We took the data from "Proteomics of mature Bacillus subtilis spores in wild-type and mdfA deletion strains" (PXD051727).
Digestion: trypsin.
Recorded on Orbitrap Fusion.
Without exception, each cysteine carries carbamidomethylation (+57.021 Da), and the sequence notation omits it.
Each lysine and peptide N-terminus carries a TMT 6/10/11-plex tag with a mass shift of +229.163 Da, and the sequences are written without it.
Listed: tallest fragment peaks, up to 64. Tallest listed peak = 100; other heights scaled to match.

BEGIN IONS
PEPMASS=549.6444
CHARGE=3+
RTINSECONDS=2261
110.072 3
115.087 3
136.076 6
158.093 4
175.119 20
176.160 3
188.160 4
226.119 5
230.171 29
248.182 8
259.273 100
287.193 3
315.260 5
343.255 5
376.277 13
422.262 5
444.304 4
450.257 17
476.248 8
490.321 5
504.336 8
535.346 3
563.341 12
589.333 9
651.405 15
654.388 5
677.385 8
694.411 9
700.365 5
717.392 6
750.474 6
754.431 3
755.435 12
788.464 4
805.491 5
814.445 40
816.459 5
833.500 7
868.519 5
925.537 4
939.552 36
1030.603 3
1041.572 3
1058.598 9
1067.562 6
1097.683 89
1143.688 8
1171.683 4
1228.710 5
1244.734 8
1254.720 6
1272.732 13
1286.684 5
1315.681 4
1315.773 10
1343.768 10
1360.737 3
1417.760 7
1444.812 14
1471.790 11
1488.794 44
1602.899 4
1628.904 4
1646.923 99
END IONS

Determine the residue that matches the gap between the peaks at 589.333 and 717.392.
The match is glutamine (Q): gap 128.059, residue mass 128.059.

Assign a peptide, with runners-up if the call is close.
{"GYLNRPQLTAER": "almost certain"}

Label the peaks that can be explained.
Y immonium = 136.08, y1-NH3 = 158.09, y1 = 175.12, whole tag = 230.17, b1 = 287.19, a2 = 422.26, b2 = 450.26, y4 = 476.25, a3 = 535.35, b3 = 563.34, y5 = 589.33, b4 = 677.39, y6-NH3 = 700.37, y6 = 717.39, y7 = 814.45, b5-NH3 = 816.46, a7 = 1030.60, b7-NH3 = 1041.57, b7 = 1058.60, y9-NH3 = 1067.56, a8 = 1143.69, b8 = 1171.68, a9 = 1244.73, b9-H2O = 1254.72, b9 = 1272.73, a10 = 1315.77, b10 = 1343.77, y11 = 1360.74, prec = 1646.92

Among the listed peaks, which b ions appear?
b1, b2, b3, b4, b7, b8, b9 and b10.